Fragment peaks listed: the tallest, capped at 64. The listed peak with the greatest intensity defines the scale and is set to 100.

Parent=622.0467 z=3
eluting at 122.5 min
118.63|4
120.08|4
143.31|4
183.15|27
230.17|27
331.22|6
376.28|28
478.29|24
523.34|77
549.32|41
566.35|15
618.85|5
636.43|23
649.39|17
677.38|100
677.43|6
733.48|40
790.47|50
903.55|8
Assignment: [TMT6plex]-TFAQLILDPIFK[TMT6plex] (confidence 99%)
Modified residues: a TMT 6/10/11-plex tag on the N-terminus and a TMT 6/10/11-plex tag on K12
Chemical formula: C85[13C]8H148N16[15N]2O21
Calculated monoisotopic mass: 1863.1276 Da
Explained intensity: 88%
Bonds covered: 10 of 11
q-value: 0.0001
Precursor neutral mass: 1863.118 Da
Residues the ladder does not order: L7-D8
Interpreted peaks:
120.08,immonium F
230.17,whole tag
331.22,b1
376.28,y1
478.29,b2
523.34,y2
549.32,b3
636.43,y3
649.39,a4
677.38,b4
733.48,y4
790.47,b5
903.55,b6

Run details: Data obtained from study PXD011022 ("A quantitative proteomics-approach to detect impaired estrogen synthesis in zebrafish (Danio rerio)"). The sample is from Danio rerio. Recorded for this sample: material: liver; time: 21 days exposure. The peptides come from proteins digested with trypsin. These spectra were measured on Q Exactive.